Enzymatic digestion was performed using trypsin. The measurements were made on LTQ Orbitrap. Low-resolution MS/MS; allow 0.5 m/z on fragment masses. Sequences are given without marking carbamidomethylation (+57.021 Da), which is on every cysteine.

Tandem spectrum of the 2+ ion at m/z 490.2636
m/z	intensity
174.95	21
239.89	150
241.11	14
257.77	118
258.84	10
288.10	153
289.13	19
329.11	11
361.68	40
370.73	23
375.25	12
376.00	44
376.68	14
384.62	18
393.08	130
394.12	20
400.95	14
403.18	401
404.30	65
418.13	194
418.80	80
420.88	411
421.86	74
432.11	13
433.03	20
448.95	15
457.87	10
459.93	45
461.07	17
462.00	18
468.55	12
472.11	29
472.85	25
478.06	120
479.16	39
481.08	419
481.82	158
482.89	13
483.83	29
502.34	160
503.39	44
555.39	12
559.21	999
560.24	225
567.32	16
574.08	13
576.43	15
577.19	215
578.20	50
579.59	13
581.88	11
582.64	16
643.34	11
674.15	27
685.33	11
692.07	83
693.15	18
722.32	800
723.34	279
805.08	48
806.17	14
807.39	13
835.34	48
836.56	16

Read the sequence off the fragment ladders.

At charge 2+, a precursor m/z of 490.2636 gives a neutral mass of 978.513 Da.

y series, C-terminal end first, starting from the mass of water plus a proton (19.018):
y1 174.95: +155.93 = R
y2 288.10: +113.15 = L/I
y3 403.18: +115.08 = D
y4 502.34: +99.16 = V
y5 559.21: +56.87 = G
y6 722.32: +163.11 = Y
y7 835.34: +113.02 = L/I
Gap between the last y ion and the whole peptide (MH+): 144.18 = tentatively G + S, order unknown

The b ladder begins at 1.007 (a proton) and is read from the N-terminus:
b(n) 257.77: +256.76 = tentatively A + W, or C(+57.02) + P, or E + K/Q, or R + T, order unknown
b(n) 420.88: +163.11 = Y
b(n) 478.06: +57.18 = G
b(n) 577.19: +99.13 = V
b(n) 692.07: +114.88 = D
Gap from the last b ion to MH+ - H2O: 269.44 = tentatively L/I + R, order unknown

Combined: <gap 144.18>LYGVDLR. These steps give only the mass of each gap. L is written for L/I.

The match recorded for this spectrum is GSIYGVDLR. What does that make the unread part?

GS accounts for the 144.18 gap (calc. 144.053).
Its calculated mass is 978.513 Da, and the precursor gives 978.513.

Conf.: 0.99
Peak annotations: {"559.21": "y5", "722.32": "y6", "481.08": "parent-H2O++", "420.88": "b4", "403.18": "y3", "723.34": "y6 13C", "560.24": "y5 13C", "577.19": "b6", "418.13": "y7++", "502.34": "y4", "288.10": "y2", "239.89": "b3-H2O", "393.08": "a4", "478.06": "b5", "257.77": "b3", "692.07": "b7", "421.86": "b4 13C", "404.30": "y3 13C", "578.20": "b6 13C", "835.34": "y7", "503.39": "y4 13C", "361.68": "y6++", "479.16": "b5 13C", "674.15": "b7-H2O", "174.95": "y1", "693.15": "b7 13C"}